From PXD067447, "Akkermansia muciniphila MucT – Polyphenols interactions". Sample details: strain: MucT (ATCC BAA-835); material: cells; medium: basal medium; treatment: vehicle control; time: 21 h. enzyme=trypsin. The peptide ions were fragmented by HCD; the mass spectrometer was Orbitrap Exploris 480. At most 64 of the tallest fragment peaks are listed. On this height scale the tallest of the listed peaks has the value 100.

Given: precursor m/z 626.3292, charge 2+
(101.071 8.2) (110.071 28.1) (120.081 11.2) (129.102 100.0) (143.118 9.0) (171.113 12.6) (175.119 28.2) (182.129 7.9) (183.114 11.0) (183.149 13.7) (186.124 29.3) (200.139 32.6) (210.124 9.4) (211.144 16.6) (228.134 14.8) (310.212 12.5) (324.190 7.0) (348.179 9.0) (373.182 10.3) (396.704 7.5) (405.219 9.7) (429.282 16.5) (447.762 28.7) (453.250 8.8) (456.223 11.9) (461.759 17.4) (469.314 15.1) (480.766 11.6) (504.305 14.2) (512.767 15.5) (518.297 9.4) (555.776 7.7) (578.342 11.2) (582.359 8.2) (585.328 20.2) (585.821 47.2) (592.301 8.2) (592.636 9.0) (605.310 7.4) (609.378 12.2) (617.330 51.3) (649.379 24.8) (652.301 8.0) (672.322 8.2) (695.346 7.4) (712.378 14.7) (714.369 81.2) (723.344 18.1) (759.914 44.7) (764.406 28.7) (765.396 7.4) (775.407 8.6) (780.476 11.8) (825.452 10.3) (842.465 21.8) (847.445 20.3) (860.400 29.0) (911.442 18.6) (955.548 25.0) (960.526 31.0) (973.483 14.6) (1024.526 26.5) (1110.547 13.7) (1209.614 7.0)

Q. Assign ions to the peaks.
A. 101.07 [a1] | 120.08 [imm(F)] | 175.12 [y1] | 200.14 [a2] | 210.12 [b2-H2O] | 228.13 [b2] | 324.19 [b3-NH3] | 456.22 [y7++] | 480.77 [y8-CH4SO++] | 512.77 [y8++] | 578.34 [y4] | 617.33 [precursor-H2O++] | 649.38 [y5] | 764.41 [y6] | 847.45 [y7-CH4SO] | 911.44 [y7] | 960.53 [y8-CH4SO] | 1024.53 [y8]

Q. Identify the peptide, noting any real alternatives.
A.
#1 QVLM(ox)DAFQKR [secure]
Probably mixed in: ATGKPLVVHLHASQFDR/3 at m/z 626.02, with 723.34 [y6] | 860.40 [y7] | 973.48 [y8] | 1110.55 [y9] | 1209.61 [y10]